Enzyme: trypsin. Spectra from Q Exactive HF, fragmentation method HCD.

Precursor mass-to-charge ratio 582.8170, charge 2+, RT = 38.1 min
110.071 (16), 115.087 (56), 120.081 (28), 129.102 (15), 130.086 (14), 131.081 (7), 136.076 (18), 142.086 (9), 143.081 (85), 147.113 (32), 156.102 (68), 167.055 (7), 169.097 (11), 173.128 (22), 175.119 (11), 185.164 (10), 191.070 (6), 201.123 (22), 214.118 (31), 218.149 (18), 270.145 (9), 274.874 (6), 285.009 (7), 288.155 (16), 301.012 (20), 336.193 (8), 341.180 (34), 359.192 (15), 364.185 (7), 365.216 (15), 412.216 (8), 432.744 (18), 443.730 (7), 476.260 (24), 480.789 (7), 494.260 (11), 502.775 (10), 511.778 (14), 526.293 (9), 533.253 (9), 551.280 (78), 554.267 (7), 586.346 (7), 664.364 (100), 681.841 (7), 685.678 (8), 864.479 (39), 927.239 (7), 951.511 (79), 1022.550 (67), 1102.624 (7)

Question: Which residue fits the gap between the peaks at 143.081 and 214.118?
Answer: Here the gap is 71.037, a match for alanine (A) with its residue mass of 71.037.

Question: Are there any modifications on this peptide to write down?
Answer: Yes, this peptide has lactylation on K5.

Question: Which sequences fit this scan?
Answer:
1. AAASK(lac)LGEFAK (0.90)

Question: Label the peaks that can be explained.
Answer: 147.113 is y1+, 218.149 is y2+, 365.216 is y3+, 494.260 is y4+, 551.280 is y5+, 664.364 is y6+, 864.479 is y7+, 432.744 is y7++, 951.511 is y8+, 476.260 is y8++, 1022.550 is y9+, 511.778 is y9++, 143.081 is b2+, 214.118 is b3+, 336.193 is b7++, 129.102 is y1-H2O+, 130.086 is y1-NH3+, 201.123 is y2-NH3+, 502.775 is y9-H2O++, 115.087 is a2+, 270.145 is int SK(lac)-H2O, 288.155 is int SK(lac), 341.180 is int ASK(lac)-H2O, 359.192 is int ASK(lac), 120.081 is immonium F

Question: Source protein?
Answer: Protein phosphatase PP2A regulatory subunit A (LOC113208898, A0A6J1SRG4, Frankliniella occidentalis), residues 186 to 196; it is shared, with other genes numbering 1.

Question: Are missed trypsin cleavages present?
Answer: Zero.